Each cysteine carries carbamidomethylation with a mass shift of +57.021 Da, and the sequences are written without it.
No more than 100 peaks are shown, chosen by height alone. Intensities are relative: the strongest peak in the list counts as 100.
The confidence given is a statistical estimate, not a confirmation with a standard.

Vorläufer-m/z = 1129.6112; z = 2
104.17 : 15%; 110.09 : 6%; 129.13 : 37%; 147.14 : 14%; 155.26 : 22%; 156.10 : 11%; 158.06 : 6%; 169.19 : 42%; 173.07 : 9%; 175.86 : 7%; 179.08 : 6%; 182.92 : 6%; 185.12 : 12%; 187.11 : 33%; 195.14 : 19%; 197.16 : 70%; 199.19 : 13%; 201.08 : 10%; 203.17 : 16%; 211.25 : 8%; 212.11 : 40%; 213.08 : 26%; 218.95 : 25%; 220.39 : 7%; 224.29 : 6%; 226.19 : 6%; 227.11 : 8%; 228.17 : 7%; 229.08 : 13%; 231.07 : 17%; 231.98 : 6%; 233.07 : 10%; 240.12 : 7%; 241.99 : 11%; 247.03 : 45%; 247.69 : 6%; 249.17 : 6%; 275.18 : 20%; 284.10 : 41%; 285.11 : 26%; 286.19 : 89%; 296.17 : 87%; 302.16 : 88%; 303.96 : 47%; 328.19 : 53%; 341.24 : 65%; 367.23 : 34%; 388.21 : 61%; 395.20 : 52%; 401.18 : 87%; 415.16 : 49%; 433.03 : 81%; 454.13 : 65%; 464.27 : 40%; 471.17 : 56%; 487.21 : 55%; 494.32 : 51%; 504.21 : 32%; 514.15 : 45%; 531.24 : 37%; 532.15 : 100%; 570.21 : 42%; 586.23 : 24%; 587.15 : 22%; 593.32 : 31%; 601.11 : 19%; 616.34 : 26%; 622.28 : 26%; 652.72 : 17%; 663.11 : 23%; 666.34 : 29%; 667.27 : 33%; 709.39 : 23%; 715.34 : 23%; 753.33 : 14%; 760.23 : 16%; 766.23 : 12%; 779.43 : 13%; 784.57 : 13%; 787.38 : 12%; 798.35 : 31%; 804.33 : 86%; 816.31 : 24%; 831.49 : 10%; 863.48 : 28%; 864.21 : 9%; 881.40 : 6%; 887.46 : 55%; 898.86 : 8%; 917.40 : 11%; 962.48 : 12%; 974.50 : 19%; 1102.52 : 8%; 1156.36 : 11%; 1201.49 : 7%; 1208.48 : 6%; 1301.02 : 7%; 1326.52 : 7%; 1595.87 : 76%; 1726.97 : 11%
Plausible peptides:
* MDGEVMPVVVVQSATVLDLKK (0.99)
Modifications: none; Theoretical neutral mass: 2257.2062 Da; Mass error: +0.7 ppm; Matched intensity: 28%; Backbone bonds with an ion: 16 of 20; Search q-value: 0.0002
Fragment ions:
* 147.14 = y1
* 218.95 = a2
* 229.08 = b2-H2O
* 247.03 = b2
* 275.18 = y2
* 303.96 = b3
* 388.21 = y3
* 433.03 = b4
* 514.15 = b5-H2O
* 532.15 = b5
* 616.34 = y5
* 663.11 = b6
* 715.34 = y6
* 760.23 = b7
* 798.35 = y15++
* 816.31 = y7
* 864.21 = y16++
* 887.46 = y8
* 974.50 = y9
* 1102.52 = y10
* 1156.36 = b11
* 1201.49 = y11
* 1595.87 = y15
* 1726.97 = y16

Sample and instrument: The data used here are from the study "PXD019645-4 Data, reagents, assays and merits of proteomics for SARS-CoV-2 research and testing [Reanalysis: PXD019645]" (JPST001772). Protein digestion was performed with trypsin. Instrument for these spectra: Orbitrap Fusion Lumos. MS2 resolution: low (0.5 m/z tolerance).